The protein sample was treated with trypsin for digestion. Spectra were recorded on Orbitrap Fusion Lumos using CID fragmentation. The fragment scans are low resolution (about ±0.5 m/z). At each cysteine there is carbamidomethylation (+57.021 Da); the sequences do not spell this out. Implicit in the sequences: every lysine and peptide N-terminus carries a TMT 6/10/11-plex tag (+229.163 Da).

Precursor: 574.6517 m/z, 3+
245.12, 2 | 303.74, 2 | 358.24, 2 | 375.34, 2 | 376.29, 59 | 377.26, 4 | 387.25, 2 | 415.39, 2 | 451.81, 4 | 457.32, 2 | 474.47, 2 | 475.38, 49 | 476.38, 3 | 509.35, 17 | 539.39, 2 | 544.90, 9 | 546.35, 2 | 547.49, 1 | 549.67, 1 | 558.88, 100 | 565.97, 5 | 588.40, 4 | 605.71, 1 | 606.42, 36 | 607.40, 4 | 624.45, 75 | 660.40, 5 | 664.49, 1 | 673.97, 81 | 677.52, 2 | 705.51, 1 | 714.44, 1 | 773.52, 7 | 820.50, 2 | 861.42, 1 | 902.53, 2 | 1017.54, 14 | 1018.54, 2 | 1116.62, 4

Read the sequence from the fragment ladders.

For precursor m/z 574.6517 and charge 3+: neutral mass 1720.933 Da.

The y-ion series, read from the C-terminus, with a start of 19.018 (water plus a proton):
y1 376.29: +357.27 = K(+229.16)
y2 475.38: +99.09 = V
y3 606.42: +131.04 = M
y5 820.50: +214.08 = possibly D + V, or L/I + T
Step from the last y ion to MH+: 901.44 = a gap, left open

Beginning at a proton (1.007), read the b ions from the N-terminus:
b(n) 660.40: +659.39 = a gap, left open
b(n) 773.52: +113.12 = L/I
b(n) 902.53: +129.01 = E
b(n) 1017.54: +115.01 = D
b(n) 1116.62: +99.08 = V
Interval from the last b ion to the full peptide (MH+ less H2O): 587.31 = a gap, left open

Partial sequence: [659.39]LEDVMVK. Each L may be isoleucine.

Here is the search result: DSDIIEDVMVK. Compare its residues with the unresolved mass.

- (+229.16)-DSDI: calculated 659.333, observed 659.39
Calculated mass 1720.932 Da; observed 1720.933 Da.

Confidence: very strong
Assignments: 358.24 is y1-H2O | 376.29 is y1 | 377.26 is y1 isotope | 451.81 is b6^2+ | 475.38 is y2 | 476.38 is y2 isotope | 509.35 is b7^2+ | 558.88 is b8^2+ | 606.42 is y3 | 607.40 is y3 isotope | 624.45 is b9^2+ | 660.40 is b4 | 673.97 is b10^2+ | 773.52 is b5 | 820.50 is y5 | 902.53 is b6 | 1017.54 is b7 | 1018.54 is b7 isotope | 1116.62 is b8